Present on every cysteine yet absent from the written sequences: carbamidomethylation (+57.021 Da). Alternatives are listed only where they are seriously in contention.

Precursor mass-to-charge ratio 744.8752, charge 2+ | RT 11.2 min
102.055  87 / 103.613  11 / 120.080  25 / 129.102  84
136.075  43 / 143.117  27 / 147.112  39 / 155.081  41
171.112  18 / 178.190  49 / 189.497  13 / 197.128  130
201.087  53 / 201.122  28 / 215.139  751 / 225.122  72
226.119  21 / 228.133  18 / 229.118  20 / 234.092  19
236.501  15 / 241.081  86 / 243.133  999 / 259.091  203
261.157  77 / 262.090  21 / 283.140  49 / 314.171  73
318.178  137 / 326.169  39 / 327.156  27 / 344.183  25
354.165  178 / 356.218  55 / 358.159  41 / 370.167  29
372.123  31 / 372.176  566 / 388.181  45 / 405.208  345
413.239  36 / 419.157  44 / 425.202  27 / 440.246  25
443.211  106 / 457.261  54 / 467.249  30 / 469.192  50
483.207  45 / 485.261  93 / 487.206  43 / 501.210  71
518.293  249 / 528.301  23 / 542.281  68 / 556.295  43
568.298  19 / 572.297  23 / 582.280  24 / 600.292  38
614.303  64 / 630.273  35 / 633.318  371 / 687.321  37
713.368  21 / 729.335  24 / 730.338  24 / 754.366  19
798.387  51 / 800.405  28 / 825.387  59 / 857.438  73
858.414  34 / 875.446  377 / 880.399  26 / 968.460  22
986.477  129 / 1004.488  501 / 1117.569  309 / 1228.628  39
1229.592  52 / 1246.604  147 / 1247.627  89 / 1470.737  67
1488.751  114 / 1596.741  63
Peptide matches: {"LEELEEIDLSGNK": 0.50, "LEELEEIDISGNK": 0.50}
Mass alone cannot separate the I and L versions.
Precursor neutral mass: 1487.736 Da
Ions assigned (first sequence): 147.112 is y(1), 261.157 is y(2), 318.178 is y(3), 405.208 is y(4), 518.293 is y(5), 633.318 is y(6), 875.446 is y(8), 1004.488 is y(9), 1117.569 is y(10), 1246.604 is y(11), 243.133 is b(2), 372.176 is b(3), 485.261 is b(4), 614.303 is b(5), 129.102 is y(1)-H2O, 388.181 is y(4)-NH3, 857.438 is y(8)-H2O, 858.414 is y(8)-NH3, 986.477 is y(9)-H2O, 1229.592 is y(11)-NH3, 225.122 is b(2)-H2O, 354.165 is b(3)-H2O, 467.249 is b(4)-H2O, 215.139 is a(2), 344.183 is a(3), 201.122 is int LS, 229.118 is int ID, 241.081 is int EE-H2O, 259.091 is int EE, 358.159 is int EID, 487.206 is int EEID, 102.055 is imm(E)

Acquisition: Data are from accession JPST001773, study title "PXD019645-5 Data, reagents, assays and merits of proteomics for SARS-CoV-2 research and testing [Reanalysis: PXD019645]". The sample was digested using trypsin. Run on Orbitrap Fusion Lumos.